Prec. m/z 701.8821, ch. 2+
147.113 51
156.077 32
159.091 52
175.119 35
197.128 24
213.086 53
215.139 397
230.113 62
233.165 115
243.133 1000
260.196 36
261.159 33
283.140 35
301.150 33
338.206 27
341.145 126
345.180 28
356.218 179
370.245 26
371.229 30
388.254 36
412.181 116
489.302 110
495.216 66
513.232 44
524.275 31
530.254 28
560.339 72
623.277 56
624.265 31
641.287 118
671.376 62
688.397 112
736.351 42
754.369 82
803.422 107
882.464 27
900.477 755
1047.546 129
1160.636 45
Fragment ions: 147.113 is y1, 260.196 is y2, 388.254 is y3, 489.302 is y4, 560.339 is y5, 688.397 is y6, 803.422 is y7, 900.477 is y8, 1047.546 is y9, 524.275 is y9(2+), 1160.636 is y10, 243.133 is b2, 356.218 is b3, 370.245 is y3-H2O, 371.229 is y3-NH3, 671.376 is y6-NH3, 882.464 is y8-H2O, 338.206 is b3-H2O, 215.139 is a2, 213.086 is internal PD, 230.113 is internal TQ, 233.165 is internal LF-CO, 261.159 is internal LF, 283.140 is internal QAT-H2O, 301.150 is internal QAT, 341.145 is internal PDQ, 412.181 is internal PDQA, 513.232 is internal PDQAT, 641.287 is internal PDQATQ
Top hit: LELFPDQATQLK - very high
Mods: none | Theoretical neutral mass: 1401.7504 Da | Precursor mass error: -0.5 ppm | Backbone bonds with an ion: 10 of 11 | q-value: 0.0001 | Source protein: Mediator of RNA polymerase II transcription subunit 14 (MED14, O60244) | Position in protein: 1322-1333 | Species: Homo sapiens | Measured neutral mass: 1401.750 Da | Residues whose order the peaks leave open: L1-E2

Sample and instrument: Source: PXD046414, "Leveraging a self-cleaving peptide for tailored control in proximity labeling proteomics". Organism: Homo sapiens. Sample details: material: cells; extract: streptavidin pull-down of biotinylated proteins. Peptides were produced with trypsin as the protease. For these measurements the instrument was Q Exactive HF. Multiply charged fragments may be listed at their singly charged m/z, since the data were charge-deconvoluted.